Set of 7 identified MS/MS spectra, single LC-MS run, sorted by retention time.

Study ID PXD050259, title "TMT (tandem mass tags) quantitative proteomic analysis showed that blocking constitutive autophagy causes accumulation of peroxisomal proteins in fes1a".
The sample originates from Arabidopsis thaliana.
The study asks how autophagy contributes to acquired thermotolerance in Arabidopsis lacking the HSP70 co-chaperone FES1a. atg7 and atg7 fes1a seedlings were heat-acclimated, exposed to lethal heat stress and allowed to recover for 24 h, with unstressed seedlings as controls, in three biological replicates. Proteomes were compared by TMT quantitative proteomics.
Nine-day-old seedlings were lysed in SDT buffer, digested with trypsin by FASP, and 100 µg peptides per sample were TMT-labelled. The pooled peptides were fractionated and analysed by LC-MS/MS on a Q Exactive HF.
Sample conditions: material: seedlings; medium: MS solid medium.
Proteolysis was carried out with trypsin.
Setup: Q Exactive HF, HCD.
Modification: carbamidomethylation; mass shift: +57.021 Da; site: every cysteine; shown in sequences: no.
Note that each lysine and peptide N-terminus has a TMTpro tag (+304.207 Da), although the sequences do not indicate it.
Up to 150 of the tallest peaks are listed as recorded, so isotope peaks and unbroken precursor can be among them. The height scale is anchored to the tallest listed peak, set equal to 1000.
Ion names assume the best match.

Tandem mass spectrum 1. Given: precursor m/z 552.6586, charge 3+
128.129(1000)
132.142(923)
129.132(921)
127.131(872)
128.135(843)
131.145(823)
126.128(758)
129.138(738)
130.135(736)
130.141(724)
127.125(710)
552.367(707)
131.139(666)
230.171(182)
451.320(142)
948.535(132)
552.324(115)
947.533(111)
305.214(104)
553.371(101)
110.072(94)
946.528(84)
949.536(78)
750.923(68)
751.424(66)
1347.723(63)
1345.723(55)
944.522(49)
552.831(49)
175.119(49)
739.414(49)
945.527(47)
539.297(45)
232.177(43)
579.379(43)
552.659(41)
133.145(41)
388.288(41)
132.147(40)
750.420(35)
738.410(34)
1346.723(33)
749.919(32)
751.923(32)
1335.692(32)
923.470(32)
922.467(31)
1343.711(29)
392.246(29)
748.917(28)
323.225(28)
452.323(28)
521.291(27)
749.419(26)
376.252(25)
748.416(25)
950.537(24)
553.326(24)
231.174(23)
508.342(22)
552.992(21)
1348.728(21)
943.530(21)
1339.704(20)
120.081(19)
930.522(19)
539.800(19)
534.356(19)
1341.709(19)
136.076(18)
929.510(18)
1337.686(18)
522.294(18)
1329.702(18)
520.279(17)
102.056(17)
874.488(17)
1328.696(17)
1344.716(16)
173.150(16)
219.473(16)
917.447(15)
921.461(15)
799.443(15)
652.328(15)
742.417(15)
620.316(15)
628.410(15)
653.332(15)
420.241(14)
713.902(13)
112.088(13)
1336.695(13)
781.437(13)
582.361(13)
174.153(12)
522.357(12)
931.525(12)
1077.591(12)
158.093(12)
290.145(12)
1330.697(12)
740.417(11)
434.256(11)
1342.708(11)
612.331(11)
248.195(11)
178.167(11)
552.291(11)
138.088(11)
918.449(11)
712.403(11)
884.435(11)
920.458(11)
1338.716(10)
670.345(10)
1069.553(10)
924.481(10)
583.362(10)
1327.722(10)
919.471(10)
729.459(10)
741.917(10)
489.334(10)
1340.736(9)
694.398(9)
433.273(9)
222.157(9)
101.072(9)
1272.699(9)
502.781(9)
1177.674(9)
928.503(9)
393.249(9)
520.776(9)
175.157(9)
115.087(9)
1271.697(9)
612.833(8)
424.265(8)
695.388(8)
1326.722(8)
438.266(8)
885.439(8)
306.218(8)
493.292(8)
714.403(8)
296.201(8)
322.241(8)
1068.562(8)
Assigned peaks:
128.129  reporter ion
132.142  reporter ion
129.132  reporter ion
127.131  reporter ion
128.135  reporter ion
131.145  reporter ion
126.128  reporter ion
129.138  reporter ion
130.135  reporter ion
130.141  reporter ion
127.125  reporter ion
131.139  reporter ion
451.320  y1+
305.214  intact tag
539.297  b7++
579.379  y3+
552.659  precursor+++
133.145  reporter ion
132.147  reporter ion
323.225  b3++
452.323  y1+ 13C
376.252  b1+
553.326  precursor+++ 13C2
552.992  precursor+++ 13C
539.800  b7++ 13C
102.056  imm E
628.410  b3-NH3+
112.088  imm R-NH3
781.437  y5+
522.357  y2+
1077.591  b7+
729.459  b4-NH3+
489.334  b2+
694.398  y4+
438.266  b5++
306.218  intact tag 13C
First choice: ALRTESDGAK - 0.90
Backbone bonds with an ion: 8 of 9

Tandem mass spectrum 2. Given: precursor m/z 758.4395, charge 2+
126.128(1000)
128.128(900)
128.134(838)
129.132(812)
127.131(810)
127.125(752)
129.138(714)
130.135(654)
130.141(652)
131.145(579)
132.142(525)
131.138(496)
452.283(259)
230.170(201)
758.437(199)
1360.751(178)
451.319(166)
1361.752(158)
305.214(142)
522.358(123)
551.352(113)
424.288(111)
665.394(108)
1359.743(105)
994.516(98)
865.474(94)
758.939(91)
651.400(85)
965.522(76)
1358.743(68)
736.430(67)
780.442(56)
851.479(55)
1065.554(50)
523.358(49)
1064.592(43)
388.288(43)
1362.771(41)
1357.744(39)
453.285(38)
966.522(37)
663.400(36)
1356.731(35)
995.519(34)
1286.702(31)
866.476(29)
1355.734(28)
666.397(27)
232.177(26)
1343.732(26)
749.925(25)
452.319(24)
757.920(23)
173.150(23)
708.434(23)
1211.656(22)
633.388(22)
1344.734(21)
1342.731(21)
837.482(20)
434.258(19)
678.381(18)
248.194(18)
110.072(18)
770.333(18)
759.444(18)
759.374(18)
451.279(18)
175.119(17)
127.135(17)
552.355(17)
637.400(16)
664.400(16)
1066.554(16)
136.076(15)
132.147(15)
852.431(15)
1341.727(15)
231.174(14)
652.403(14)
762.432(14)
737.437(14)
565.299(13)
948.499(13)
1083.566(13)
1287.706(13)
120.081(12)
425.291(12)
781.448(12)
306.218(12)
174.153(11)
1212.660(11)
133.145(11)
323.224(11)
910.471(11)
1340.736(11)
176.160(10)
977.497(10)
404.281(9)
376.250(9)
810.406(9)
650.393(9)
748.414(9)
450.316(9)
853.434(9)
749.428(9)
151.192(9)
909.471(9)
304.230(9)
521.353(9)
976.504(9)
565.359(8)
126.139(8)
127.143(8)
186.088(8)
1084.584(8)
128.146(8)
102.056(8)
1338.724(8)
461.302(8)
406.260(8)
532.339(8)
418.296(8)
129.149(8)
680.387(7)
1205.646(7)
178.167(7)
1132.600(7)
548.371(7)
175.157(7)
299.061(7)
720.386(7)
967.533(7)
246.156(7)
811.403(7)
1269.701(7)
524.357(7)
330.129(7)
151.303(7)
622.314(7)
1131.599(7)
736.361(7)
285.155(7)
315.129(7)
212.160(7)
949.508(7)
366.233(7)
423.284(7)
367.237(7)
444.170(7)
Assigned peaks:
126.128  reporter ion
128.128  reporter ion
128.134  reporter ion
129.132  reporter ion
127.131  reporter ion
127.125  reporter ion
129.138  reporter ion
130.135  reporter ion
130.141  reporter ion
131.145  reporter ion
132.142  reporter ion
131.138  reporter ion
452.283  b1+
758.437  precursor++
451.319  y1+
305.214  intact tag
522.358  y2+
551.352  b2+
424.288  a1+
665.394  b3+
994.516  b6+
865.474  b5+
758.939  precursor++ 13C
651.400  y3+
965.522  y6+
736.430  b4+
780.442  y4+
851.479  y5+
1065.554  b7+
523.358  y2+ 13C
1064.592  y7+
453.285  b1+ 13C
966.522  a6+
995.519  b6+ 13C
866.476  b5+ 13C
666.397  b3+ 13C
749.925  precursor-NH3++
452.319  y1+ 13C
708.434  a4+
633.388  y3-H2O+
837.482  a5+
759.444  precursor++ 13C2
127.135  reporter ion
552.355  b2+ 13C
637.400  a3+
1066.554  b7+ 13C
132.147  reporter ion
652.403  y3+ 13C
762.432  y4-H2O+
737.437  b4+ 13C
948.499  y6-NH3+
120.081  imm F
425.291  a1+ 13C
781.448  y4+ 13C
306.218  intact tag 13C
133.145  reporter ion
977.497  b6-NH3+
749.428  precursor-H2O++
976.504  b6-H2O+
186.088  int(NA)
102.056  imm E
967.533  a6+ 13C
524.357  y2+ 13C2
330.129  int(AEE)
285.155  int(VNA)
315.129  int(NAE)
949.508  y6-NH3+ 13C
444.170  int(NAEE)
First choice: FVNAEEAK - 0.99
Backbone bonds with an ion: 7 of 7
Protein: Rhodanese-like domain-containing protein 9, chloroplastic (STR9, O48529)
Position in protein: 51-58

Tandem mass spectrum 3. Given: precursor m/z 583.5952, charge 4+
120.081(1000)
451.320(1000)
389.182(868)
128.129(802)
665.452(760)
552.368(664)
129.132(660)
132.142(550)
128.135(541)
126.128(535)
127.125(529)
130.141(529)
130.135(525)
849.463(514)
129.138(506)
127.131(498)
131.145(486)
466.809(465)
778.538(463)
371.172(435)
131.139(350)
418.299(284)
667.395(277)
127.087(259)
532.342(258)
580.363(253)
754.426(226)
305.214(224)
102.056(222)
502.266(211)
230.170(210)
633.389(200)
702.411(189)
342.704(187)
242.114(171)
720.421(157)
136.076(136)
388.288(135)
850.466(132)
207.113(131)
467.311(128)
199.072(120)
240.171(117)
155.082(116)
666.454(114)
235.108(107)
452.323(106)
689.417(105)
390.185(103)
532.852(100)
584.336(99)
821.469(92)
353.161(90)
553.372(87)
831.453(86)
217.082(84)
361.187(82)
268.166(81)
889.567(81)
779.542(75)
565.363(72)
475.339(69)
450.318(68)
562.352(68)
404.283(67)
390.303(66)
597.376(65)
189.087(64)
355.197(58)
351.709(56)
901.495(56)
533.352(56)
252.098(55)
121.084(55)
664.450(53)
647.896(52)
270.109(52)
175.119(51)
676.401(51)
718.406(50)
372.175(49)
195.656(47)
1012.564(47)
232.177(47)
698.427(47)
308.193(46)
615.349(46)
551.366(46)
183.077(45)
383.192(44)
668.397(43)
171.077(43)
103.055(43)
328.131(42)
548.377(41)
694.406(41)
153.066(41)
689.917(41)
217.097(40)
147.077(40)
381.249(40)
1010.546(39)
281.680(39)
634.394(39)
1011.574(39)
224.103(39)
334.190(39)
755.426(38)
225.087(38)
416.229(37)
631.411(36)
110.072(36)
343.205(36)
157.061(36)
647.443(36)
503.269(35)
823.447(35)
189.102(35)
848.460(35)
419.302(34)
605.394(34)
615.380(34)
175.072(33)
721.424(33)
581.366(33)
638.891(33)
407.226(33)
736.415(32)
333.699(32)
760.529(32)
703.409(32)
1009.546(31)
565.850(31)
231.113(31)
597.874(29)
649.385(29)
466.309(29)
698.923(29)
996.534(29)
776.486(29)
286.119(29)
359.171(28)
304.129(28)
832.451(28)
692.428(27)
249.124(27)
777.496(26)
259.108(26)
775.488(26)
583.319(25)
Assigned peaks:
451.320  y1+
128.129  reporter ion
129.132  reporter ion
132.142  reporter ion
128.135  reporter ion
126.128  reporter ion
127.125  reporter ion
130.141  reporter ion
130.135  reporter ion
129.138  reporter ion
127.131  reporter ion
131.145  reporter ion
131.139  reporter ion
305.214  intact tag
102.056  imm E
452.323  y1+ 13C
689.417  b7-H2O++
532.852  b4++
565.363  y2+
475.339  b3++
404.283  b1+
597.376  b5++
533.352  b4++ 13C
647.896  b6++
676.401  y3-H2O+
698.427  b7++
694.406  y3+
689.917  b7-H2O++ 13C
823.447  y4+
638.891  b6-H2O++
597.874  b5++ 13C
698.923  b7++ 13C
First choice: VLKDETTIEENK - 0.90
Backbone bonds with an ion: 10 of 11
Likely co-fragmented peptide: INTSEFSSEK, 3+, precursor 583.99. Ions: b2+ 532.342, y2+ 580.363, b3+ 633.389, y3+ 667.395, b4+ 720.421, y4+ 754.426, b5+ 849.463, y5+ 901.495, b6+ 996.534

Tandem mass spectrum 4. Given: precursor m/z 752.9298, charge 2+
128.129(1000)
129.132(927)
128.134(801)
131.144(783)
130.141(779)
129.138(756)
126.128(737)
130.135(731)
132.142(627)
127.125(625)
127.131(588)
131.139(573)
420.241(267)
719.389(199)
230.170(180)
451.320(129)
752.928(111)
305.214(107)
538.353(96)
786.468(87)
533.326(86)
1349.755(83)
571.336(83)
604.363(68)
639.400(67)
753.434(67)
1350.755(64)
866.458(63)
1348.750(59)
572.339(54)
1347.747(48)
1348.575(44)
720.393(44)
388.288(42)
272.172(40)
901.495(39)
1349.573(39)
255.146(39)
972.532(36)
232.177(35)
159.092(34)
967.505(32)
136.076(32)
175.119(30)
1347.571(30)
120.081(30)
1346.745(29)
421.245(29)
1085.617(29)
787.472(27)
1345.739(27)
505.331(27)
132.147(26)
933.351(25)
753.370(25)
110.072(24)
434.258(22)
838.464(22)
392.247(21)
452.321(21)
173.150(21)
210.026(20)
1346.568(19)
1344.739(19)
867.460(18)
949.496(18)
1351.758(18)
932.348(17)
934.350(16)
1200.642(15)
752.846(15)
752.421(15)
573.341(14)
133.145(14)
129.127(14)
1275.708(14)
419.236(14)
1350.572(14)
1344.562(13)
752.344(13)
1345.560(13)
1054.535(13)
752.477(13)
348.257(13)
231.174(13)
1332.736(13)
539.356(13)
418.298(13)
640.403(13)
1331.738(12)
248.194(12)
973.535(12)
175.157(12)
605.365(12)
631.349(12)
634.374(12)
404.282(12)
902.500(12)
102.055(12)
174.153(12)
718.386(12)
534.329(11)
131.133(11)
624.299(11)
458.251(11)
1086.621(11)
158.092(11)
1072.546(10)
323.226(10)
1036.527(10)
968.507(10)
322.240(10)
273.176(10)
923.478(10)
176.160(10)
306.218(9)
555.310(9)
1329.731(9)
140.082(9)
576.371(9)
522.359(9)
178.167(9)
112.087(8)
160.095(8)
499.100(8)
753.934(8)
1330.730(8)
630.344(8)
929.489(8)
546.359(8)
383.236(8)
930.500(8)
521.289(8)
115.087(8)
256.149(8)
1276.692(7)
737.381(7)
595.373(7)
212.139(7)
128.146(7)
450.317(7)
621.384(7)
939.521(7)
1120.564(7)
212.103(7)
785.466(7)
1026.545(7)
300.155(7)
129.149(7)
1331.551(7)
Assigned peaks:
128.129  reporter ion
129.132  reporter ion
128.134  reporter ion
131.144  reporter ion
130.141  reporter ion
129.138  reporter ion
126.128  reporter ion
130.135  reporter ion
132.142  reporter ion
127.125  reporter ion
127.131  reporter ion
131.139  reporter ion
420.241  b1+
719.389  b4+
451.320  y1+
752.928  precursor++
305.214  intact tag
538.353  y2+
786.468  y4+
533.326  b2+
604.363  b3+
639.400  y3+
753.434  precursor++ 13C
866.458  b5+
720.393  b4+ 13C
901.495  y5+
972.532  y6+
967.505  b6+
120.081  imm F
421.245  b1+ 13C
1085.617  y7+
787.472  y4+ 13C
505.331  a2+
132.147  reporter ion
838.464  a5+
392.247  a1+
452.321  y1+ 13C
867.460  b5+ 13C
949.496  b6-H2O+
133.145  reporter ion
129.127  reporter ion
1054.535  b7+
539.356  y2+ 13C
640.403  y3+ 13C
973.535  y6+ 13C
605.365  b3+ 13C
902.500  y5+ 13C
534.329  b2+ 13C
131.133  reporter ion
1086.621  y7+ 13C
1036.527  b7-H2O+
968.507  b6+ 13C
306.218  intact tag 13C
576.371  a3+
753.934  precursor++ 13C2
621.384  y3-H2O+
1026.545  a7+
300.155  int(IAD)
First choice: DIADFTSK - 0.99
Backbone bonds with an ion: 7 of 7

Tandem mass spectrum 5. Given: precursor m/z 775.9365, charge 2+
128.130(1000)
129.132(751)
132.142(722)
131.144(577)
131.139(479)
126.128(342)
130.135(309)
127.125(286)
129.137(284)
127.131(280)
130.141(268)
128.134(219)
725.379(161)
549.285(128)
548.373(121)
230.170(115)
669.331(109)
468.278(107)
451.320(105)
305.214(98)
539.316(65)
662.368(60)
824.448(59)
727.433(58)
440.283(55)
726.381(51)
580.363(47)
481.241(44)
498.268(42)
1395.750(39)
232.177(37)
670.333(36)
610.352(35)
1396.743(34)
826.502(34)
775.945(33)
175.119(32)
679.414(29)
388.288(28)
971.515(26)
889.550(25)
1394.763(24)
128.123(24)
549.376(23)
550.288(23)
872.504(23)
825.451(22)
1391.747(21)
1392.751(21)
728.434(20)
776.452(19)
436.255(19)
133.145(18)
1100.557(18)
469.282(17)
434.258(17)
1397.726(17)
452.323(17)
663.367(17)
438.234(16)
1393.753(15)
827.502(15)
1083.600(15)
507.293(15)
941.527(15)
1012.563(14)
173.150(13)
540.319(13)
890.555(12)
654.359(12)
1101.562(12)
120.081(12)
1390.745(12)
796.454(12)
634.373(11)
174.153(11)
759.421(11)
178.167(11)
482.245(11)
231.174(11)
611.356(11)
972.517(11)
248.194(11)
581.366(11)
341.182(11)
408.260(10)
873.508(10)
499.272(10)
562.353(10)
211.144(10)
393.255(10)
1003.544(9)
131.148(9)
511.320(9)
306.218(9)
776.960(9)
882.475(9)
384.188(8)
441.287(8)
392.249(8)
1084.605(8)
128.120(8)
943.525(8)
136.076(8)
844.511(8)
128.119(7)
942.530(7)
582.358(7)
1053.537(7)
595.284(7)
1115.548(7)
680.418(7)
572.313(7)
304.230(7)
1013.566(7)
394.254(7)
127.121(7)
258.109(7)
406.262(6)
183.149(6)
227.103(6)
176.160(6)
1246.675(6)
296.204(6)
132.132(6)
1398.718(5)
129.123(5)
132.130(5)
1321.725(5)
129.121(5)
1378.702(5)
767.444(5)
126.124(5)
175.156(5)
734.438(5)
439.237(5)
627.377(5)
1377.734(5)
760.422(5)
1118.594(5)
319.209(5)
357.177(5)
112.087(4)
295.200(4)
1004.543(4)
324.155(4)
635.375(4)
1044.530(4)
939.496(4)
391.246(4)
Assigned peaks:
128.130  reporter ion
129.132  reporter ion
132.142  reporter ion
131.144  reporter ion
131.139  reporter ion
126.128  reporter ion
130.135  reporter ion
127.125  reporter ion
129.137  reporter ion
127.131  reporter ion
130.141  reporter ion
128.134  reporter ion
725.379  b4+
468.278  b1+
451.320  y1+
305.214  intact tag
539.316  b2+
824.448  b5+
727.433  y3+
440.283  a1+
726.381  b4+ 13C
580.363  y2+
498.268  y6-NH3++
610.352  b3+
826.502  y4+
971.515  b6+
128.123  reporter ion
825.451  b5+ 13C
728.434  y3+ 13C
133.145  reporter ion
1100.557  b7+
469.282  b1+ 13C
452.323  y1+ 13C
827.502  y4+ 13C
1083.600  y7+
941.527  y5+
1012.563  y6+
540.319  b2+ 13C
1101.562  b7+ 13C
120.081  imm F
796.454  a5+
611.356  b3+ 13C
972.517  b6+ 13C
581.366  y2+ 13C
562.353  y2-H2O+
131.148  reporter ion
511.320  a2+
306.218  intact tag 13C
441.287  a1+ 13C
1084.605  y7+ 13C
943.525  a6+
136.076  imm Y
942.530  y5+ 13C
582.358  a3+
1013.566  y6+ 13C
127.121  reporter ion
258.109  int(AAD)
126.124  reporter ion
357.177  int(AADV)
First choice: YAADVFEK - 0.99
Backbone bonds with an ion: 7 of 7
Likely co-fragmented peptide: EDIPIMPK, 2+, precursor 775.96. Ions: y2+ 548.373, b2+ 549.285, b3+ 662.368, y3+ 679.414, b4+ 759.421, b5+ 872.504, y5+ 889.550, b6+ 1003.544

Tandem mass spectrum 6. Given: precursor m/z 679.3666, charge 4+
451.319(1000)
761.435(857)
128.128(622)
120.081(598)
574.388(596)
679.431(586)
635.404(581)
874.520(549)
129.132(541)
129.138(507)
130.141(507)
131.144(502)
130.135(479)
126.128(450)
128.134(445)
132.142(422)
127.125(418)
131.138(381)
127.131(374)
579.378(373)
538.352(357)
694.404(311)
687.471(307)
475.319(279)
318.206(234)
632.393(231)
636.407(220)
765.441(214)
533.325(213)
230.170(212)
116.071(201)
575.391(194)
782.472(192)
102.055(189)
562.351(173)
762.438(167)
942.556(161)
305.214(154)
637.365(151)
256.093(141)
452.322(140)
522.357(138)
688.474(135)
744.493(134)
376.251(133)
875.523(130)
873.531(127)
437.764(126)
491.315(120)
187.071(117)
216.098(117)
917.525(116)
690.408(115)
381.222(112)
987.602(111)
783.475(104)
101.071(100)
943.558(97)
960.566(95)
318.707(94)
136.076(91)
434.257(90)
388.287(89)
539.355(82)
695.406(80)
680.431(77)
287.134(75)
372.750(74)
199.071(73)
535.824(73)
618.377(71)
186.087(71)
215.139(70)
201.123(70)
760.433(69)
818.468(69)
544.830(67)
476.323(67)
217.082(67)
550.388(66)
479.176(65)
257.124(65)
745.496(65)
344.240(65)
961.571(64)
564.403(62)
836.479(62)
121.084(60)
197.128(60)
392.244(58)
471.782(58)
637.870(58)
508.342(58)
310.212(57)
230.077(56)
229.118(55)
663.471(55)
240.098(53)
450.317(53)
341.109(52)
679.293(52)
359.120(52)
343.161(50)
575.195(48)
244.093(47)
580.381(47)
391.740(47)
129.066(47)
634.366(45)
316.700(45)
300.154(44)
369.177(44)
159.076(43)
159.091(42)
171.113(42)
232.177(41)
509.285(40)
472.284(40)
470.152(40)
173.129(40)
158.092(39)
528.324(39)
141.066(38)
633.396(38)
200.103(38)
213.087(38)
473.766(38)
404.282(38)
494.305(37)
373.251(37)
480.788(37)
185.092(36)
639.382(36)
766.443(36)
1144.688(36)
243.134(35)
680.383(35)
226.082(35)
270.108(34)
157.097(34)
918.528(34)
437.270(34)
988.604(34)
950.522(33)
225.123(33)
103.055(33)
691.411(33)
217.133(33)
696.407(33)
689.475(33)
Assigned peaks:
128.128  reporter ion
129.132  reporter ion
129.138  reporter ion
130.141  reporter ion
131.144  reporter ion
130.135  reporter ion
126.128  reporter ion
128.134  reporter ion
132.142  reporter ion
127.125  reporter ion
131.138  reporter ion
127.131  reporter ion
116.071  y1+
562.351  b3+
305.214  intact tag
491.315  b2+
690.408  b4+
101.071  imm Q
215.139  y2+
818.468  b5+
197.128  y2-H2O+
392.244  b1+
310.212  y3-H2O+
691.411  b4+ 13C
First choice: SVAQQQAGGAADQLASLSLGDNIVP - 0.90
Backbone bonds with an ion: 7 of 24
Likely co-fragmented peptide: EVVELLTNAADGAK, 3+, precursor 680.06. Ions: y1+ 451.319, y2+ 522.357, b2+ 533.325, y3+ 579.378, b3+ 632.393, y4+ 694.404, b4+ 761.435, y5+ 765.441, y6+ 836.479, b5+ 874.520, y7+ 950.522, b6+ 987.602

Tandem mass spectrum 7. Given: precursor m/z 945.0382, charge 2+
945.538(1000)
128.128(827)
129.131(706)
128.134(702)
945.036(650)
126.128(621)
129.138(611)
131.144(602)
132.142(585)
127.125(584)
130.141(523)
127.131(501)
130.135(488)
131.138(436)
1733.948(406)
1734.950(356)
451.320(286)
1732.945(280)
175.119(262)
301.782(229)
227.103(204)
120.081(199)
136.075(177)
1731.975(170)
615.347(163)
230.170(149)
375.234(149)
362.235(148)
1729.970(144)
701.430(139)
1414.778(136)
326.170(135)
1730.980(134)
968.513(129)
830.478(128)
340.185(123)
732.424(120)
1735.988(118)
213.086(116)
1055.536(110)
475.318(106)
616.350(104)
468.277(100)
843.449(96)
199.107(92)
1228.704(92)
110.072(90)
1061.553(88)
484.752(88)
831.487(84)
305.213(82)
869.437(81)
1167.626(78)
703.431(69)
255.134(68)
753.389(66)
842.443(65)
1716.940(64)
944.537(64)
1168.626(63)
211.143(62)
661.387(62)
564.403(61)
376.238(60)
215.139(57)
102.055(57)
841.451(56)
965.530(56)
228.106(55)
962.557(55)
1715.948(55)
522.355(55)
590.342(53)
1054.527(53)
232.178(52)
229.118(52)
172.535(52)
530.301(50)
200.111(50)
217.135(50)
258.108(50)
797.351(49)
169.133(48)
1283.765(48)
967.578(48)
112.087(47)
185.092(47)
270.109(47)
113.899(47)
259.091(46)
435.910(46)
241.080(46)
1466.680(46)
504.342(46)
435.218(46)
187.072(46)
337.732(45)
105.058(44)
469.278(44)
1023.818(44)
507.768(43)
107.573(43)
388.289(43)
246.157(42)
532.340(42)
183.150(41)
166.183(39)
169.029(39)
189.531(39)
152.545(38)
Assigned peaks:
945.538  precursor++ 13C
128.128  reporter ion
129.131  reporter ion
128.134  reporter ion
945.036  precursor++
126.128  reporter ion
129.138  reporter ion
131.144  reporter ion
132.142  reporter ion
127.125  reporter ion
130.141  reporter ion
127.131  reporter ion
130.135  reporter ion
131.138  reporter ion
175.119  y1+
362.235  b1+
701.430  y7+
1414.778  y14+
830.478  y8+
732.424  b5+
475.318  b2+
1228.704  y12+
831.487  y8+ 13C
305.213  intact tag
661.387  b4+
102.055  imm E
112.087  imm R-NH3
504.342  a3+
246.157  y2+
532.340  b3+
First choice: GIGEAVVEELATLGAR - 0.99
Backbone bonds with an ion: 9 of 15